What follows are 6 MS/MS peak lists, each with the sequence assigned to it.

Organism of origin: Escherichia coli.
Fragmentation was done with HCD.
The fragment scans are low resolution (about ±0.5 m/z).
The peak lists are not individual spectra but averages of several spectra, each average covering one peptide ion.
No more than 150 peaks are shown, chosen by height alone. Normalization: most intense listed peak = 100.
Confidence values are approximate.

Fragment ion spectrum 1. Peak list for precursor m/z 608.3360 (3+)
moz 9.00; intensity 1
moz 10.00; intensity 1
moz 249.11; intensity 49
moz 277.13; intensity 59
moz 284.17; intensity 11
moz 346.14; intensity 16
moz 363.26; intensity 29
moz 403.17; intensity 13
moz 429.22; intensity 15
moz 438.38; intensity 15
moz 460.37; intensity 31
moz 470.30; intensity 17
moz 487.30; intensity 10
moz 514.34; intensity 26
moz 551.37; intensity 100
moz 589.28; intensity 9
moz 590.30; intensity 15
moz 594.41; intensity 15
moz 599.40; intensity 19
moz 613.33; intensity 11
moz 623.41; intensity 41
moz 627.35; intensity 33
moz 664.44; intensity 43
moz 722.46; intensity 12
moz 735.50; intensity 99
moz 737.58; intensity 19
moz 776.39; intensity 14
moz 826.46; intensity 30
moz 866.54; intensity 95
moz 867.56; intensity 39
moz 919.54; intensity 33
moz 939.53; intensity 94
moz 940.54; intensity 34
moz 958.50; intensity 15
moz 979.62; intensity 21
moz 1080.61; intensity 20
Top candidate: AQLPTTMTLMALGML[Label:13C(6)]PK - highly likely
Bond coverage: 7 of 16 | Protein match: Acetolactate synthase isozyme 1 large subunit (ilvB, P08142)
Ion assignments: y5 = 551.37; y7 = 735.50; y8 = 866.54; b9-H2O = 939.53; y6 = 664.44; y8 M+1 = 867.56; b9-H2O M+1 = 940.54; b8-H2O = 826.46; y3 = 363.26; y9 = 979.62; y10 = 1080.61; b9-H2O^2+ = 470.30; b6-H2O = 594.41

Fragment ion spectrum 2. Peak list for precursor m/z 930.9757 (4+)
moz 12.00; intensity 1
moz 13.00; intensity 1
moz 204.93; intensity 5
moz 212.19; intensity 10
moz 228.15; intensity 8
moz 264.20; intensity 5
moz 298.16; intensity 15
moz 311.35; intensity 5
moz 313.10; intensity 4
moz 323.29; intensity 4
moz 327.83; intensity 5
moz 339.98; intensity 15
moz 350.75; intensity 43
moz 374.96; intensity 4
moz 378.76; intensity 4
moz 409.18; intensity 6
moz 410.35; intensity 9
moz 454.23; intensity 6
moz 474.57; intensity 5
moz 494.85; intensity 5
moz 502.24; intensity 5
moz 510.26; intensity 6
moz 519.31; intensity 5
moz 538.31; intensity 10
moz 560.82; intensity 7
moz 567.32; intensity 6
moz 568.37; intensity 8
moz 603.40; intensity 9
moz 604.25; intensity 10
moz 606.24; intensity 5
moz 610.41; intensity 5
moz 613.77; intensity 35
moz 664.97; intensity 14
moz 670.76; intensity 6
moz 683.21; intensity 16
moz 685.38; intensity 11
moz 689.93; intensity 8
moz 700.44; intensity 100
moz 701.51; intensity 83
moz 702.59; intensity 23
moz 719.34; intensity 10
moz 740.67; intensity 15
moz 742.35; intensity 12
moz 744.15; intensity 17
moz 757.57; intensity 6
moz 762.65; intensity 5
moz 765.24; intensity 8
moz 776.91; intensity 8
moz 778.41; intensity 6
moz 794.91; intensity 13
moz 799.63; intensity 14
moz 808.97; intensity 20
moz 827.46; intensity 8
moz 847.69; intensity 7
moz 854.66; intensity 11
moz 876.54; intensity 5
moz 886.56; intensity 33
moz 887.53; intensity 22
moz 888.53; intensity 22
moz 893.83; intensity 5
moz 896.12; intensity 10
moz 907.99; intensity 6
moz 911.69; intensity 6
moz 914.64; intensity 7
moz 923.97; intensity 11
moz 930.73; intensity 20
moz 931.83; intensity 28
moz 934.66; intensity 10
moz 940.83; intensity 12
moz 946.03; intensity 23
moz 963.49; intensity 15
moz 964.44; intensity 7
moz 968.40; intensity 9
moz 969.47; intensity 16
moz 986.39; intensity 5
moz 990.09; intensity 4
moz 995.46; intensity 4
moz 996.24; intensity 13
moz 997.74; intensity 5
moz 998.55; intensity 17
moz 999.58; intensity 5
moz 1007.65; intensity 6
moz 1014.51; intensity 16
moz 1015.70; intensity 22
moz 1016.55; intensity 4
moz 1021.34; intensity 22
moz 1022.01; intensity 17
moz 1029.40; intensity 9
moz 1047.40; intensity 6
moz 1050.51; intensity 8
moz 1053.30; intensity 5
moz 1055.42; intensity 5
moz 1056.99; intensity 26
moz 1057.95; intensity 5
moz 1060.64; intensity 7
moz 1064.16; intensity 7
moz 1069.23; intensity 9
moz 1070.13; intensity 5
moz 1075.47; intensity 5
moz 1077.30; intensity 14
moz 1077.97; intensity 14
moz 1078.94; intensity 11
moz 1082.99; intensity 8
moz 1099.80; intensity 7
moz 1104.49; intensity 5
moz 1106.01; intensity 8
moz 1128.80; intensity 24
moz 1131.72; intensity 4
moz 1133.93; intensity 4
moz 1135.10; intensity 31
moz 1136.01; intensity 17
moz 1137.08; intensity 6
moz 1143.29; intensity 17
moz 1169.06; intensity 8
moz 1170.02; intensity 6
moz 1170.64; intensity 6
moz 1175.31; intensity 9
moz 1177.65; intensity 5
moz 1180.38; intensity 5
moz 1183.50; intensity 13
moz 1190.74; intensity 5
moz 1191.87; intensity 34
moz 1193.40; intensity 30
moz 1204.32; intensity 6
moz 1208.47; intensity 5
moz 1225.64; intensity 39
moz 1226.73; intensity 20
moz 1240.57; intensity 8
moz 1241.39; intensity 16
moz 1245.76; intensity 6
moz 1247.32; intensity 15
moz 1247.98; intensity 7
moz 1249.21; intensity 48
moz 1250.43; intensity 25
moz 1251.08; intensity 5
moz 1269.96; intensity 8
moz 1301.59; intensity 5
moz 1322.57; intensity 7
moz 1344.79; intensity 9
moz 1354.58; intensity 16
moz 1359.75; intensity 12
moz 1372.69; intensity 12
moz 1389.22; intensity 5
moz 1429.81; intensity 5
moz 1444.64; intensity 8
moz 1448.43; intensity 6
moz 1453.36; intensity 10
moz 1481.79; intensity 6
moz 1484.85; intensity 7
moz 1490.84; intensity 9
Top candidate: GVSFEIEHVEKDNPPQDL[Label:13C(6)]IDLNPNQSVPTLVDR - highly likely
Bond coverage: 14 of 32 | Protein match: Stringent starvation protein A (sspA, P0ACA3)
Ion assignments: y6 = 700.44; y6^2+ = 350.75; y11 = 1225.64; y11^2+ = 613.77; b21^2+ = 1191.87; y8 = 886.56; b20^2+ = 1135.10; y10 = 1128.80; b25^3+ = 946.03; b18^2+ = 1021.34; y8 M+1 = 887.53; y11 M+1 = 1226.73; y18^2+ = 1022.01; b9 = 998.55; y9 = 1014.51; b24^2+ = 1354.58; b19^2+ = 1077.97; y7 = 799.63; b21^3+ = 794.91; y5 = 603.40; b13 = 1484.85; b9 M+1 = 999.58

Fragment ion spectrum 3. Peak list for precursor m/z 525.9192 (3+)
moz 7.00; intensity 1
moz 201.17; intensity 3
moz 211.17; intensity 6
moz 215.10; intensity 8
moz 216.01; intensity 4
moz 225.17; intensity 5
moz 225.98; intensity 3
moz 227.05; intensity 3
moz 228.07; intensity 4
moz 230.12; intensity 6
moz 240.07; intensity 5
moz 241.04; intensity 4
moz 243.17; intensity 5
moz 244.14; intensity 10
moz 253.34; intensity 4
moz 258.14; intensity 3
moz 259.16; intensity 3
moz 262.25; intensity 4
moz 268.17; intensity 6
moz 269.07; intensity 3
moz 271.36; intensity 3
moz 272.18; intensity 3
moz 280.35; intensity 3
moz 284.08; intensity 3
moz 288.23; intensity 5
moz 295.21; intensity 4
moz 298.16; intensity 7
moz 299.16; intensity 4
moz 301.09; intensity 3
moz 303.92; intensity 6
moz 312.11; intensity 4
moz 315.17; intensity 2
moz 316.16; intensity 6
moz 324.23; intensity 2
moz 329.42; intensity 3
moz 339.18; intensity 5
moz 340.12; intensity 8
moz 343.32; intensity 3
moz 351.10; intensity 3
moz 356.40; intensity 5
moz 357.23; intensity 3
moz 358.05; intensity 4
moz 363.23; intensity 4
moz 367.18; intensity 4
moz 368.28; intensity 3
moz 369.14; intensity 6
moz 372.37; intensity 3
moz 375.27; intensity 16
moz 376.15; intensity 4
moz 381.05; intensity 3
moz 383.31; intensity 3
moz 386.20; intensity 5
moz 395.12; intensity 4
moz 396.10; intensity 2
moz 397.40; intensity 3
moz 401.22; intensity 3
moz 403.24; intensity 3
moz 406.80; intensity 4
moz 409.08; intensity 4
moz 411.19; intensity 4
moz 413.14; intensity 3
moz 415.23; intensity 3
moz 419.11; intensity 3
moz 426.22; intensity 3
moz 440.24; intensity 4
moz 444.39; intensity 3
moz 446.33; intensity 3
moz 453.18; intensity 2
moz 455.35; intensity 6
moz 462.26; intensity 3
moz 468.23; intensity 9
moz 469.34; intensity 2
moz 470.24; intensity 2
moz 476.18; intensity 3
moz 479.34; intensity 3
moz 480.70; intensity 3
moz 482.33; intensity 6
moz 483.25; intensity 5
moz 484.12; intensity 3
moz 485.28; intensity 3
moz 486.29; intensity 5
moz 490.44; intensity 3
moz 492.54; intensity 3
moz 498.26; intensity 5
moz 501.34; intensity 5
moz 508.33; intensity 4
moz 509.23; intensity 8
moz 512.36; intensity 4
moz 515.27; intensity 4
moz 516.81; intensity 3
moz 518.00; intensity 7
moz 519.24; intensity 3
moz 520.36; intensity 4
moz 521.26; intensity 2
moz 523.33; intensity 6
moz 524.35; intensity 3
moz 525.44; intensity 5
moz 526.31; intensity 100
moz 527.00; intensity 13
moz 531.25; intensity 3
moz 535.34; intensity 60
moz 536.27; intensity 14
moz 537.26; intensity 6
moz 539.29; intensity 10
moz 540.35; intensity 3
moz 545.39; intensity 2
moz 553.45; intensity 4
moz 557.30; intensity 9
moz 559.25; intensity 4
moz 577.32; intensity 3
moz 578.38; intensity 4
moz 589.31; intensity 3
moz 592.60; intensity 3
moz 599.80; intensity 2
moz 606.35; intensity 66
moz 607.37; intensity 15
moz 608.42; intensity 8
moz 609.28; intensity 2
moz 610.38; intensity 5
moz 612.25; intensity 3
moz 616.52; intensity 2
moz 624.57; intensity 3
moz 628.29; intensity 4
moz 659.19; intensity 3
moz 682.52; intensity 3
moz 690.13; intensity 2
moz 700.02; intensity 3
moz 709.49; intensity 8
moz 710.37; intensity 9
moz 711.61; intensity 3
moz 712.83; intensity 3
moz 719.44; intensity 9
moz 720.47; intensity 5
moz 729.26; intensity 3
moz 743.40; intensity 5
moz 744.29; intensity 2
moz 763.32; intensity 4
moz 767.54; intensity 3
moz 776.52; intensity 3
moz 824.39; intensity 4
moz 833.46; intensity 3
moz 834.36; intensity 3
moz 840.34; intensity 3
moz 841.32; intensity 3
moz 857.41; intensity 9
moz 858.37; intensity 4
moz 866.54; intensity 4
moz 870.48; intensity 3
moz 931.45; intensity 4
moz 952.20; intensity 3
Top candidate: ELN[Deamidated]QAADNLAC[Carbamidomethyl]SLR - almost certain
Bond coverage: 10 of 13 | Protein match: Enterobactin synthase component E (entE, P10378)
Ion assignments: y5 = 606.35; y4 = 535.34; y3 = 375.27; y5 M+1 = 607.37; y4 M+1 = 536.27; b5-H2O = 539.29; b4-H2O = 468.23; b8 = 857.41; b5 = 557.30; y6 = 719.44; a2 = 215.10; b3-H2O = 340.12; y5^2+ = 303.92; y4^2+ = 268.17; b7 = 743.40; y2 = 288.23; b4 = 486.29; b2-H2O = 225.17; b2 = 243.17; y6 M+1 = 720.47; b6 = 628.29; b8 M+1 = 858.37; y3 M+1 = 376.15; y7 = 833.46; b7 M+1 = 744.29; b4-H2O M+1 = 469.34

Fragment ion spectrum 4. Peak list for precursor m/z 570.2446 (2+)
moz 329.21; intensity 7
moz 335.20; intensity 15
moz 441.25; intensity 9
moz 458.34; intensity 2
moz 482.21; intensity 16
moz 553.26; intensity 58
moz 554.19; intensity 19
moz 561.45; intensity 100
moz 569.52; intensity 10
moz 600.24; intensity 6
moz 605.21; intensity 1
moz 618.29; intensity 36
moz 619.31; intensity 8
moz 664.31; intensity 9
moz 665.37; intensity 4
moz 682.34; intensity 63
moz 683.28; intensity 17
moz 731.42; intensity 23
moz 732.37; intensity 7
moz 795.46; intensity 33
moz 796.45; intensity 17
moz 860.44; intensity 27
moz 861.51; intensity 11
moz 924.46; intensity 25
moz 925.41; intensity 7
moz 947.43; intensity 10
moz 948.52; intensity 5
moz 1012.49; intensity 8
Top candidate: QSELEAM[Oxidation]C[Carbamidomethyl]R - almost certain
Bond coverage: 6 of 8 | Protein match: Phosphoenolpyruvate carboxylase (ppc, P00864)
Ion assignments: parent-H2O^2+ = 561.45; y5 = 682.34; y4 = 553.26; y6 = 795.46; y7 = 924.46; y4 M+1 = 554.19; y6 M+1 = 796.45; y5 M+1 = 683.28; y3 = 482.21; y2 = 335.20; b8-H2O = 947.43; b4-NH3 = 441.25; y5-H2O = 664.31; y7 M+1 = 925.41; b4 = 458.34

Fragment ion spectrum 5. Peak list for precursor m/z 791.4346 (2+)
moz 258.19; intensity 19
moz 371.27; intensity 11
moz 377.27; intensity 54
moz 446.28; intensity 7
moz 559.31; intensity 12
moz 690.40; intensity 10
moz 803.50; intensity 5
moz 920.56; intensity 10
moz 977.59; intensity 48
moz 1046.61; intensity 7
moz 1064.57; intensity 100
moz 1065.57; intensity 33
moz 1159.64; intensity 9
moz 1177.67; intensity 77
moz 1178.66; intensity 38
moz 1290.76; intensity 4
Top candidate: FSGILSGSL[Label:13C(6)]SYIFGK - highly likely
Bond coverage: 5 of 14 | Protein match: Bifunctional aspartokinase/homoserine dehydrogenase 1 (thrA, P00561)
Ion assignments: y10 = 1064.57; y11 = 1177.67; a4 = 377.27; y9 = 977.59; y11 M+1 = 1178.66; y10 M+1 = 1065.57; y8 = 920.56; y11-H2O = 1159.64; y10-H2O = 1046.61; y4-H2O = 446.28; y12 = 1290.76

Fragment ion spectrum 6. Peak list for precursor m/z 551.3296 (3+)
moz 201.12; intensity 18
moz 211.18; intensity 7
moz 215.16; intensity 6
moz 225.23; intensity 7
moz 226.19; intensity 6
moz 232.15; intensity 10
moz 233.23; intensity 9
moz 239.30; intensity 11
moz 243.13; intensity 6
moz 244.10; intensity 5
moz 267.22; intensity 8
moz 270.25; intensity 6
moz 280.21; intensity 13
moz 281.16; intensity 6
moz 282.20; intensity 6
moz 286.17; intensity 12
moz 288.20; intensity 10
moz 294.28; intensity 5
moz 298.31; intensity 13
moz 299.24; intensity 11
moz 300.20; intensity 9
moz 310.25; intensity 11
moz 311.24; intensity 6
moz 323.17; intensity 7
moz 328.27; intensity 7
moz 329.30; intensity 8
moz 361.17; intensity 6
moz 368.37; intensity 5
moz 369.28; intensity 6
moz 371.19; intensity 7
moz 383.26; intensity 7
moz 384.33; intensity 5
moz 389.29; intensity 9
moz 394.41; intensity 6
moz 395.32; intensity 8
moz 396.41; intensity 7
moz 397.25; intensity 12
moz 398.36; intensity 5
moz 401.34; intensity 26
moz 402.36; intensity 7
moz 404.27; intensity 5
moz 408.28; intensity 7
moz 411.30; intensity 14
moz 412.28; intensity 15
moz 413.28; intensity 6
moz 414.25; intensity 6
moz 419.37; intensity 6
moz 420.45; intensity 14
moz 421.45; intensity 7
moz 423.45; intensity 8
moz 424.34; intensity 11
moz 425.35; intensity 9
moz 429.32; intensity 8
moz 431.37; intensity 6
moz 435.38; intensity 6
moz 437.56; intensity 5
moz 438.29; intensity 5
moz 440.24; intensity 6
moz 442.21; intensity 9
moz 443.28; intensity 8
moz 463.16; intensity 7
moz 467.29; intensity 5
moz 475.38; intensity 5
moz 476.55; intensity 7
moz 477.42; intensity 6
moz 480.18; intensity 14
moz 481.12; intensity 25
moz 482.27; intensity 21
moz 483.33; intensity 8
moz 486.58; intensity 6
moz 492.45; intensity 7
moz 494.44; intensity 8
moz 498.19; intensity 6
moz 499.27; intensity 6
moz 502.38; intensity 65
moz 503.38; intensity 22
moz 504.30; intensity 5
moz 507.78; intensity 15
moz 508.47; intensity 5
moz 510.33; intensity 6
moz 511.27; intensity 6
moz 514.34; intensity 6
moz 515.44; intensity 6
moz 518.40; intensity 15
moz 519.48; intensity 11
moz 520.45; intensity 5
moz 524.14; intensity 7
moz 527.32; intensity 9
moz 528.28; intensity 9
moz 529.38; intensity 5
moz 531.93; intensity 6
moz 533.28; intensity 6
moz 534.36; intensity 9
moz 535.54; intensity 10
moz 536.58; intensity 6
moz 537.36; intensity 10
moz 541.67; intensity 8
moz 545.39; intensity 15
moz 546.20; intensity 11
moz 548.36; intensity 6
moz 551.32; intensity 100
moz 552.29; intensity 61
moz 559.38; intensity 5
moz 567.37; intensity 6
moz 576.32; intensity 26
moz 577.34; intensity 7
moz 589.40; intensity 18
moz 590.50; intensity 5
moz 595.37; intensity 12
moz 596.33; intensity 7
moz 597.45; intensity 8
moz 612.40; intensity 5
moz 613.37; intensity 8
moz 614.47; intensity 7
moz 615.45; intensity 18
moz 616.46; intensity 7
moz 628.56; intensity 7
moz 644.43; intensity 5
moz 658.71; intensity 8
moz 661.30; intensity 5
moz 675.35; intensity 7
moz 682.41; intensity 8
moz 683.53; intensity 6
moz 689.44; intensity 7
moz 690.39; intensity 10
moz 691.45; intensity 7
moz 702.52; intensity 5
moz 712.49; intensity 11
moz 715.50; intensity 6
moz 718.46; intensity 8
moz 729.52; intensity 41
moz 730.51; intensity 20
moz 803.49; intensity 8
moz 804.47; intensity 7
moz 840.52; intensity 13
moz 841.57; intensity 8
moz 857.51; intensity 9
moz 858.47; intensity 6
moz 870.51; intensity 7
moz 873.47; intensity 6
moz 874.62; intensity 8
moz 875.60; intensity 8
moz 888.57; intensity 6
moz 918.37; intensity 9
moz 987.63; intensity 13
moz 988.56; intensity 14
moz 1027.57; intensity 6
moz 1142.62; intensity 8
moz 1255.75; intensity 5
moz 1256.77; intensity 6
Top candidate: LSPVLN[Deamidated]GLQNLTLLR - almost certain
Bond coverage: 12 of 14 | Protein match: Nitrate/nitrite sensor protein NarX (narX, P0AFA2)
Ion assignments: y4 = 502.38; y6 = 729.52; y3 = 401.34; b11^2+ = 576.32; y4 M+1 = 503.38; y6 M+1 = 730.51; y5 = 615.45; b2 = 201.12; b3 = 298.31; b3-H2O = 280.21; b4 = 397.25; y6-NH3 = 712.49; y2 = 288.20; y7 = 857.51; b7 = 682.41; y10 = 1142.62; y7^2+ = 429.32; y3 M+1 = 402.36; y5 M+1 = 616.46; y11^2+ = 628.56; y7 M+1 = 858.47; y9^2+ = 514.34; b5 = 510.33; y11 = 1255.75